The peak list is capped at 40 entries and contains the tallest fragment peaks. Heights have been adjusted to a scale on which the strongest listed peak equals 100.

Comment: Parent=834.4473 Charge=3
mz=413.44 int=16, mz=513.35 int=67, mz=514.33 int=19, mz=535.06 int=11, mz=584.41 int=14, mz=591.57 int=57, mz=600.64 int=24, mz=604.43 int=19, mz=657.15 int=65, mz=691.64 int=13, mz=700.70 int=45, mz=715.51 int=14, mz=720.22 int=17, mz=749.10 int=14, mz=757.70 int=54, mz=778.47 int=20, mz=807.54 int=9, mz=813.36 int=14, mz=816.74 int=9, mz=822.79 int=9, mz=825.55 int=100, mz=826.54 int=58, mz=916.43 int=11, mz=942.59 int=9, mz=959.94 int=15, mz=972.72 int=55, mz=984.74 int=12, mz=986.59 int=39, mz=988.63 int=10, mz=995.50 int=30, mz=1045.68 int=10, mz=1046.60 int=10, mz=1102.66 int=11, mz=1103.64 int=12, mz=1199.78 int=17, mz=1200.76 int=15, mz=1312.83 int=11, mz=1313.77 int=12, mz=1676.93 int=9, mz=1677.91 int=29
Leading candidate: [TMT6plex]-ENLELNGSILSGGYPGSAPLQR (good, 90%)
PTMs: a TMT 6/10/11-plex tag on the N-terminus | Theoretical neutral mass: 2500.3125 Da | Bonds covered: 11 of 21 | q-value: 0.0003 | Protein match: Protein regulator of cytokinesis 1 (PRC1, O43663) | Position in protein: 547-568 | Protein's organism: Homo sapiens | Order taken from the database: E1-E4, L5-N6, G7-I9, P15-G16, P19-R22
What each peak is: y8++ 413.44; y4 513.35; y4 13C 514.33; y5 584.41; b9++ 600.64; b10++ 657.15; b11-H2O++ 691.64; b11++ 700.70; b4 715.51; b12-H2O++ 720.22; b13++ 757.70; y8-H2O 807.54; y8 825.55; y8 13C 826.54; b16++ 916.43; b6 942.59; b17++ 959.94; y9 988.63; b18++ 995.50; y10 1045.68; y11 1102.66; b9 1199.78; b9 13C 1200.76; b10 1312.83; b14 1676.93

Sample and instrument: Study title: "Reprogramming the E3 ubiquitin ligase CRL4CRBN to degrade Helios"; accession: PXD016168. The sample originates from Homo sapiens. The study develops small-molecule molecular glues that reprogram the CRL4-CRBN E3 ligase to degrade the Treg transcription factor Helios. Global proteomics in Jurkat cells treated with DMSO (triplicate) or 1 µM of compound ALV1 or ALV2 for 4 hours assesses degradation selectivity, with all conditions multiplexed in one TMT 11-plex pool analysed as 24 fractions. Experimental condition: run type: fraction series; strain: Jurkat; material: cells; health: T-cell acute lymphoblastic leukemia cell line; time: 4 hours; tmt channels: vehicle (DMSO) x3, ALV1 1 µM, ALV2 1 µM; fraction: 12. Proteins were subjected to digestion with trypsin. Fragmentation by CID; spectra measured on Orbitrap Fusion Lumos. The fragment scans are low resolution (about ±0.5 m/z).